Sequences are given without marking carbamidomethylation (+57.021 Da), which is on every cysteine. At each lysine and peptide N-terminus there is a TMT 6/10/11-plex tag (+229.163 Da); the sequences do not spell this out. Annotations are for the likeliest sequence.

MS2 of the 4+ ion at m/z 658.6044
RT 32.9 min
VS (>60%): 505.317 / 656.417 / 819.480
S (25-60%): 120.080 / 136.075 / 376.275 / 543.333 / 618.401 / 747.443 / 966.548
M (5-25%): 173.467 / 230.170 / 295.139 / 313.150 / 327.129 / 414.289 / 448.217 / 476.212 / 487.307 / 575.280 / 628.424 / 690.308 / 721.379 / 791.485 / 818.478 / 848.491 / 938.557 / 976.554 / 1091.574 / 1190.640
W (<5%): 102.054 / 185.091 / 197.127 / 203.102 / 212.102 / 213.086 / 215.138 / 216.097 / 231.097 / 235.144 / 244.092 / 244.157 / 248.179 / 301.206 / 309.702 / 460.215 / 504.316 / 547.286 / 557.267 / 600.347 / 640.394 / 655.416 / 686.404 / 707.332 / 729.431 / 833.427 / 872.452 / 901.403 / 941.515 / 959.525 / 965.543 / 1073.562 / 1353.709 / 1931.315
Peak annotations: 376.275 is y1+, 505.317 is y2+, 618.401 is y3+, 309.702 is y3++, 747.443 is y4+, 848.491 is y5+, 976.554 is y6+, 1091.574 is y7+, 1190.640 is y8+, 1353.709 is y9+, 833.427 is y12++, 301.206 is b1+, 414.289 is b2+, 543.333 is b3+, 656.417 is b4+, 819.480 is b5+, 966.548 is b6+, 487.307 is y2-H2O+, 244.157 is y2-H2O++, 729.431 is y4-H2O+, 959.525 is y6-NH3+, 1073.562 is y7-H2O+, 628.424 is a4+, 791.485 is a5+, 938.557 is a6+, 185.091 is int. PS, 203.102 is int. TE-CO, 213.086 is int. TE-H2O, 216.097 is int. SQ, 231.097 is int. TE, 244.092 is int. DQ, 295.139 is int. PSQ-H2O, 313.150 is int. PSQ, 460.215 is int. FPSQ, 476.212 is int. PSQY, 575.280 is int. PSQYV, 690.308 is int. PSQYVD, 102.054 is imm E, 120.080 is imm F, 136.075 is imm Y, 230.170 is whole tag
Candidate: AIEIYFPSQYVDQTELEK, 0.99
Modified residues: only the fixed ones
Calculated mass: 2630.3885 Da
Precursor mass error: -0.0 ppm
Protein's organism: Chaetomium thermophilum

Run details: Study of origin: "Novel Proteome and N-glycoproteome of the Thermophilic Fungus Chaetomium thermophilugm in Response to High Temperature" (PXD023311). The sample was obtained from Thermochaetoides thermophila. The sample: strain: CGMCC 3.17990; material: mycelium; medium: CCM medium; time: 3 days growth; temperature: 30, 50 and 55 °C mixed in one TMT set; fraction: 16. The proteins had been digested by trypsin. Instrument: Q Exactive Plus (fragmentation by HCD).